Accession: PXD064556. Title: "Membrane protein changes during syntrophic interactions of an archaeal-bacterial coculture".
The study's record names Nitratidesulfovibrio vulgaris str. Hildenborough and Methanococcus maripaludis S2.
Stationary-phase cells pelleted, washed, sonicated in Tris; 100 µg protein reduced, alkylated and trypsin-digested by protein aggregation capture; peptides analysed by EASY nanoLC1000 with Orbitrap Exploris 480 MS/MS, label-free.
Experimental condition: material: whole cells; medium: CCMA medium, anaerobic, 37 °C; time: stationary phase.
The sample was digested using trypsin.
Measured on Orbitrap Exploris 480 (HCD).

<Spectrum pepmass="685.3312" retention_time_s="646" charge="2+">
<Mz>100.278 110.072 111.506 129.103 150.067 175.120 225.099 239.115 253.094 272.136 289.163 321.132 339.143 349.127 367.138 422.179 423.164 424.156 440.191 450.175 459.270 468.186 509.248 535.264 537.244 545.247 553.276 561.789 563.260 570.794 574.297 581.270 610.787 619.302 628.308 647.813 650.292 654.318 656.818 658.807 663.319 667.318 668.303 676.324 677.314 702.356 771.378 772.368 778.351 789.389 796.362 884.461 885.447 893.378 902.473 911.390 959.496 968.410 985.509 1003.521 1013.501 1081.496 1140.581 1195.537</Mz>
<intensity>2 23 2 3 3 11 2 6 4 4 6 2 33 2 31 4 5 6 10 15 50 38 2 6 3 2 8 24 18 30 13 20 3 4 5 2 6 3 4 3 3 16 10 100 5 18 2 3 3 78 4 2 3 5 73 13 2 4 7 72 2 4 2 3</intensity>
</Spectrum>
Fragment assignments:
| m/z | ion |
|---|---|
| 110.072 | Imm-H |
| 175.120 | y1 |
| 225.099 | internal DH-CO |
| 239.115 | internal HT |
| 253.094 | internal DH |
| 272.136 | y2-NH3 |
| 289.163 | y2 |
| 339.143 | a4 |
| 349.127 | b4-H2O |
| 367.138 | b4 |
| 440.191 | a5 |
| 450.175 | b5-H2O |
| 459.270 | y4 |
| 468.186 | b5 |
| 553.276 | a6 |
| 561.789 | y10-H2O^2+ |
| 563.260 | b6-H2O |
| 570.794 | y10^2+ |
| 574.297 | y5 |
| 581.270 | b6 |
| 619.302 | y11-H2O^2+ |
| 628.308 | y11^2+ |
| 647.813 | y12-H2O^2+ |
| 650.292 | b7-H2O |
| 656.818 | y12^2+ |
| 668.303 | b7 |
| 676.324 | precursor-H2O^2+ |
| 702.356 | y6 |
| 771.378 | y7-H2O |
| 772.368 | y7-NH3 |
| 778.351 | b8-H2O |
| 789.389 | y7 |
| 796.362 | b8 |
| 884.461 | y8-H2O |
| 885.447 | y8-NH3 |
| 893.378 | b9-H2O |
| 902.473 | y8 |
| 911.390 | b9 |
| 968.410 | b10 |
| 985.509 | y9-H2O |
| 1003.521 | y9 |
| 1081.496 | b11 |
| 1140.581 | y10 |
| 1195.537 | b12 |
Match: GGDHTLSQDGINR 99%
PTMs: none
Elemental formula: C54H88N20O22
Error: +7.0 ppm
Matched intensity: 91%
Backbone bonds with an ion: 12 of 12
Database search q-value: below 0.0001
Species: Nitratidesulfovibrio vulgaris
Residues the ladder does not order: none